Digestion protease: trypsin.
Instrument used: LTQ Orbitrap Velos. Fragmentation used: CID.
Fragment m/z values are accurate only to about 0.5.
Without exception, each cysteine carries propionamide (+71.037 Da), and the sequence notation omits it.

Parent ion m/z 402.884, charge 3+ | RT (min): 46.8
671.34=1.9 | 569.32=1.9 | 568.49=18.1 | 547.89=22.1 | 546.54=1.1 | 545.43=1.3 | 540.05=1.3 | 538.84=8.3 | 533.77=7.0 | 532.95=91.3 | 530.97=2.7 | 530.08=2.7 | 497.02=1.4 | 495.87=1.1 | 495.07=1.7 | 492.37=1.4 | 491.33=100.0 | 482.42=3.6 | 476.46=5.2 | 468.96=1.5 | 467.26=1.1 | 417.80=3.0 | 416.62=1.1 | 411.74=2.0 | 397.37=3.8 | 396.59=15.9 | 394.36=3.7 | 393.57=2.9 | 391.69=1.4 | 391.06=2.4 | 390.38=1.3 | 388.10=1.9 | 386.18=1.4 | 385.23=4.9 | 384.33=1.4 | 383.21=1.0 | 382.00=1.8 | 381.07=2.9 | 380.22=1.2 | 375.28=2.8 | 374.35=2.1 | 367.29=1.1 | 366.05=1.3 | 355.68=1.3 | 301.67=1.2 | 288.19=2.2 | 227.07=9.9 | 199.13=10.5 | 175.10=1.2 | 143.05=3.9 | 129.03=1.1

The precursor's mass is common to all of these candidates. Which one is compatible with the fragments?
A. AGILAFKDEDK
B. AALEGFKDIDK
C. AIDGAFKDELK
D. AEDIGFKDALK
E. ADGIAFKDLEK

B: AALEGFKDIDK.

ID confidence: 0.99
Peaks accounted for: 375.28 (y3) | 476.46 (y8^2+) | 532.95 (y9^2+) | 568.49 (y10^2+) | 143.05 (b2) | 385.23 (b4) | 530.97 (b10^2+) | 374.35 (y6-18^2+) | 386.18 (b4 iso1)